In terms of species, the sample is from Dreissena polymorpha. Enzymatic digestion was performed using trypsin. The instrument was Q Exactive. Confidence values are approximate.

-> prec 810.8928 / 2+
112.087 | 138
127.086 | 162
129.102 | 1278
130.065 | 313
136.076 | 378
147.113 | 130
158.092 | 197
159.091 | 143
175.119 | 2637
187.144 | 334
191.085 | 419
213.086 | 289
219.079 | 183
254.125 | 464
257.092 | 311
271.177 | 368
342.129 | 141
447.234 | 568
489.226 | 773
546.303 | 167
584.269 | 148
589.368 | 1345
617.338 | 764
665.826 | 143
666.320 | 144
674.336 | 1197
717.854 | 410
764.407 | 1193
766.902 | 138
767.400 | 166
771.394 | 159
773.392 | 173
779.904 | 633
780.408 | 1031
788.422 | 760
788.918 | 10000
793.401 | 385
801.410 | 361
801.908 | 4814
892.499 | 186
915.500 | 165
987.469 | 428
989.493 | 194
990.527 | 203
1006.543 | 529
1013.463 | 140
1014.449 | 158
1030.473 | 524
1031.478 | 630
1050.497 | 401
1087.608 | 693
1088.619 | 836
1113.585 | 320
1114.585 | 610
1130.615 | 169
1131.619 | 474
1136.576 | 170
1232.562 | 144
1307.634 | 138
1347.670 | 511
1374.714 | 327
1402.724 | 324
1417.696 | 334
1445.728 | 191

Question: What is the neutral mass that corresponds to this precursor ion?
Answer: 1619.771 Da, from (m/z − 1.00728) × 2.

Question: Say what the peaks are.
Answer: immonium R-17 112.087, y1-17 158.092, immonium W 159.091, y1 175.119, internal-PDE 342.129, y5 447.234, y6 546.303, internal-PDENK 584.269, y7 617.338, y13-17(2+) 665.826, y13(2+) 674.336, y14(2+) 717.854, y8 764.407, y9 892.499, y10 1006.543, y13 1347.670

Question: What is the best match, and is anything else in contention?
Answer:
1. WSPDENKFAVGSGAR - 0.99

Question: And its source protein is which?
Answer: Actin-related protein 2/3 complex subunit (DPMN_024500, A0A9D4RBN6), residues 105 to 119.